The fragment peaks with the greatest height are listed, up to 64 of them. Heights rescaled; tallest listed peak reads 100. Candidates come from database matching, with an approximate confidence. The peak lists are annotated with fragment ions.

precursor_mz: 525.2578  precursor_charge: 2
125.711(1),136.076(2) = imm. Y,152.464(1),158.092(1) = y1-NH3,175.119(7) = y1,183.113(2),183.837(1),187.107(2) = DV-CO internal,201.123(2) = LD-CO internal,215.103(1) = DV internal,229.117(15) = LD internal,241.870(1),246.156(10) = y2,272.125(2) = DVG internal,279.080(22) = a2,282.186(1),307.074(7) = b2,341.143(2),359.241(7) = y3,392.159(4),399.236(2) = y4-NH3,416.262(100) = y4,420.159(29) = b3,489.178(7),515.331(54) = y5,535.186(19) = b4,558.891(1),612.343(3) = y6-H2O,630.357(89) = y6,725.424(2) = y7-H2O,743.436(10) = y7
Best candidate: C[+39.9949]YLDVGLAR (likely, 75%); alternatively other (unlikely, 25%)
Measured neutral mass: 1048.501 Da

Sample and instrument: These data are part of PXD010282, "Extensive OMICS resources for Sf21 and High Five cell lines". Organisms in this study: Spodoptera frugiperda and Trichoplusia ni. Sample details: strain: High Five; material: cells; extract: tryptic peptides, high pH reversed-phase prefractionated; method: MaxQuant Andromeda peak list, HCD FTMS. Enzyme: trypsin. Charge deconvolution was applied to those fragments whose charge was readable.